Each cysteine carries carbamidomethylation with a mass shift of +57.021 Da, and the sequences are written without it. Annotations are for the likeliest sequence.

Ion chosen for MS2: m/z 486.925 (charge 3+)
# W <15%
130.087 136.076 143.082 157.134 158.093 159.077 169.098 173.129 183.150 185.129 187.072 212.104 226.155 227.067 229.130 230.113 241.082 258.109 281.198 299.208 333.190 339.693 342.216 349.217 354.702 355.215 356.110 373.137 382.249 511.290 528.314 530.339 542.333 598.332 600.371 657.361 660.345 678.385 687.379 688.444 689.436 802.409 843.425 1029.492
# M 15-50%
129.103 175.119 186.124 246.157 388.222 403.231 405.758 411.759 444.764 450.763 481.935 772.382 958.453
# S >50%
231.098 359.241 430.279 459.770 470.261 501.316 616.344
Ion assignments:
175.119  y1
246.157  y2
359.241  y3
430.279  y4
501.316  y5
616.344  y6
687.379  y7
802.409  y8
186.124  b2
299.208  b3
528.314  b5
657.361  b6
772.382  b7
843.425  b8
958.453  b9
1029.492  b10
158.093  y1-17
229.130  y2-17
342.216  y3-17
598.332  y6-18
169.098  b2-17
281.198  b3-18
382.249  b4-18
511.290  b5-17
143.082  int AA
157.134  int AI-28
159.077  int DA-28
185.129  int AI
187.072  int DA
212.104  int TQ-18
230.113  int TQ
258.109  int QE
373.137  int QED
Leading candidate: GKITQEDADAAIAR (99%)
Modified residues: none; Formula: C60H103N19O23; Explained intensity: 55%; Backbone bonds with an ion: 11 of 13; Observed mass: 1457.753 Da; Residues the ladder does not order: G1-K2, T4-Q5

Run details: Cleaved with trypsin. The mass spectrometer used was Q Exactive, with HCD as the fragmentation method.